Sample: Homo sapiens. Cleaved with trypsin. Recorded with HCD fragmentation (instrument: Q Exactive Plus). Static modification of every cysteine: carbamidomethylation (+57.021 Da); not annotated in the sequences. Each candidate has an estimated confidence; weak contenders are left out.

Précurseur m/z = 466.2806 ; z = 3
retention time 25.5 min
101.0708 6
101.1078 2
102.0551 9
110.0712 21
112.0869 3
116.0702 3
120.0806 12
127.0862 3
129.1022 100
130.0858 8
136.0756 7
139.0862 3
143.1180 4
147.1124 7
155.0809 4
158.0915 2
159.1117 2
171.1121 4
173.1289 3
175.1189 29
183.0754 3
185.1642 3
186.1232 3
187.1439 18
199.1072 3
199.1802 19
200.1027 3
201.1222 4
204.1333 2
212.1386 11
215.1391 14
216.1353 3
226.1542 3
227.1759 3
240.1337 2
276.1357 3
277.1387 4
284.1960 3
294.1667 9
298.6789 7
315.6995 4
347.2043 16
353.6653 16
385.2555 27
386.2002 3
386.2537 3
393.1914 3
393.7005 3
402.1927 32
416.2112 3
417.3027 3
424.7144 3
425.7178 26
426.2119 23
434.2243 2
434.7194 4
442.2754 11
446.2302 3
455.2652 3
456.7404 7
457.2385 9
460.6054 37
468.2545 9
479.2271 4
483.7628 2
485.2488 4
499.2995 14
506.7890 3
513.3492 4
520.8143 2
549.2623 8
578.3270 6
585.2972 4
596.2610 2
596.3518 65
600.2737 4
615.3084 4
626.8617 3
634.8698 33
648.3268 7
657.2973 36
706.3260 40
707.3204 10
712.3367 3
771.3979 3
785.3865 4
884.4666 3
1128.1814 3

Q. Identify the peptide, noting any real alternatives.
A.
* KLDREEIKPIR, 0.99

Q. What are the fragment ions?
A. 175.1189 y1 | 385.2555 y3 | 513.3492 y4 | 520.8143 y8 2+ | 578.3270 y9 2+ | 634.8698 y10 2+ | 771.3979 b6 | 386.2002 b6 2+ | 506.7890 b8 2+ | 158.0915 y1-NH3 | 101.1078 a1 | 460.6054 p-NH3 3+ | 102.0551 E immonium | 112.0869 R-NH3 immonium

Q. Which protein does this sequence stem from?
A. Carnitine O-palmitoyltransferase 1, liver isoform (CPT1A, P50416), residues 285 to 295.